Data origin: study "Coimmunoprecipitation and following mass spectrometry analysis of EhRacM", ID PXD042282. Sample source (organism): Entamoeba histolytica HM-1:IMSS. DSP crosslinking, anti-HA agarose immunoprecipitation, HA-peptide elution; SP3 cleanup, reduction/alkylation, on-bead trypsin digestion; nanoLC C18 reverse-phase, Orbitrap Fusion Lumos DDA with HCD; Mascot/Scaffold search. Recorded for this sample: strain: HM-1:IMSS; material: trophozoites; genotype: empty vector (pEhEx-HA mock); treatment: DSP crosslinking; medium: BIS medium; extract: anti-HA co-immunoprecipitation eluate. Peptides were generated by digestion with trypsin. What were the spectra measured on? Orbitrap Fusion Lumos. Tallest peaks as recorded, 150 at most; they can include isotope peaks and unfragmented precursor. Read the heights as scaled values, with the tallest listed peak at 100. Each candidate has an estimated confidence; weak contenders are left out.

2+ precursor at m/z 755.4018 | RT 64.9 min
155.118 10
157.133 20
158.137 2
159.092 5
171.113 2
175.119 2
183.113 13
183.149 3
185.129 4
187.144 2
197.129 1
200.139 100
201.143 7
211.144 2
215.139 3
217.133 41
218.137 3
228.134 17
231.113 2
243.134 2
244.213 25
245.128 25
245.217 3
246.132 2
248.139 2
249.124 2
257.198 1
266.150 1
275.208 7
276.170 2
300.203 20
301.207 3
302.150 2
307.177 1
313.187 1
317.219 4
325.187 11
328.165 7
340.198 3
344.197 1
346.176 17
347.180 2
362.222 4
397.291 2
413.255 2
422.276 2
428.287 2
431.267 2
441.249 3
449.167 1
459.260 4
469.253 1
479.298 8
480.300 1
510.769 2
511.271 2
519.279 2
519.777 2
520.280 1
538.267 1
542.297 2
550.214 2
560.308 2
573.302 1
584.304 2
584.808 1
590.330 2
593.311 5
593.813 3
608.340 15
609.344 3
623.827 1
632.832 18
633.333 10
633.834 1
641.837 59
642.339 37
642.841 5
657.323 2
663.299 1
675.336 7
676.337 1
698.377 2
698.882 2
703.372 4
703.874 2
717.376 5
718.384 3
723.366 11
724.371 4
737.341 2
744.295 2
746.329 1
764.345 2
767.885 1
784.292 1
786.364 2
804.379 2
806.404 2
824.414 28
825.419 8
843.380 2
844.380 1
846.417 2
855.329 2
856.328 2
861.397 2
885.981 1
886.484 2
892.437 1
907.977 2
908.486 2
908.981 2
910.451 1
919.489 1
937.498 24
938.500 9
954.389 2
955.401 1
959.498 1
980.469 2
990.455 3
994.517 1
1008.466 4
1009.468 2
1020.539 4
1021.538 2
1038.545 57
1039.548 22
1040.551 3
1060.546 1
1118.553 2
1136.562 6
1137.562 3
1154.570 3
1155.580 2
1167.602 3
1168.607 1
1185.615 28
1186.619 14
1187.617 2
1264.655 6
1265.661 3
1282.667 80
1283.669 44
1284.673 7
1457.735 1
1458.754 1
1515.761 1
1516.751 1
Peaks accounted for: [(275.208, "y2"), (422.276, "y3"), (479.298, "y4"), (608.340, "y5"), (723.366, "y6"), (824.414, "y7"), (937.498, "y8"), (469.253, "y8²⁺"), (1038.545, "y9"), (519.777, "y9²⁺"), (1185.615, "y10"), (593.311, "y10²⁺"), (1282.667, "y11"), (641.837, "y11²⁺"), (698.377, "y12²⁺"), (228.134, "b2"), (325.187, "b3"), (573.302, "b5"), (257.198, "y2-H2O"), (590.330, "y5-H2O"), (806.404, "y7-H2O"), (919.489, "y8-H2O"), (1020.539, "y9-H2O"), (510.769, "y9-H2O²⁺"), (1167.602, "y10-H2O"), (584.304, "y10-H2O²⁺"), (1264.655, "y11-H2O"), (632.832, "y11-H2O²⁺"), (307.177, "b3-H2O"), (200.139, "a2"), (183.149, "internal LP-CO"), (187.144, "internal TL-CO"), (197.129, "internal TL-H2O"), (211.144, "internal LP"), (215.139, "internal TL"), (217.133, "internal PF-CO"), (231.113, "internal FT-H2O"), (245.128, "internal PF"), (249.124, "internal FT"), (276.170, "internal FK"), (328.165, "internal PFT-H2O"), (346.176, "internal PFT"), (449.167, "internal DEGF"), (459.260, "internal LPFT"), (560.308, "internal PFTLT"), (675.336, "internal PFTLTD"), (201.143, "a2 isotope"), (218.137, "internal PF-CO isotope"), (246.132, "internal PF isotope"), (347.180, "internal PFT isotope"), (480.300, "y4 isotope"), (511.271, "y9-H2O²⁺ isotope"), (520.280, "y9²⁺ isotope"), (584.808, "y10-H2O²⁺ isotope"), (593.813, "y10²⁺ isotope"), (609.344, "y5 isotope"), (633.333, "y11-H2O²⁺ isotope"), (633.834, "y11-H2O²⁺ 2nd isotope"), (642.339, "y11²⁺ isotope"), (642.841, "y11²⁺ 2nd isotope"), (676.337, "internal PFTLTD isotope"), (698.882, "y12²⁺ isotope"), (724.371, "y6 isotope"), (825.419, "y7 isotope"), (938.500, "y8 isotope"), (1021.538, "y9-H2O isotope"), (1039.548, "y9 isotope"), (1040.551, "y9 2nd isotope"), (1168.607, "y10-H2O isotope"), (1186.619, "y10 isotope"), (1187.617, "y10 2nd isotope"), (1265.661, "y11-H2O isotope"), (1283.669, "y11 isotope"), (1284.673, "y11 2nd isotope")]
Putative peptide: NLPFTLTDEGFKK - 99%
Modified residues: none | Formula: C70H108N16O21 | Theoretical neutral mass: 1508.7875 Da | Error: +1.0 ppm | Residues the ladder does not order: none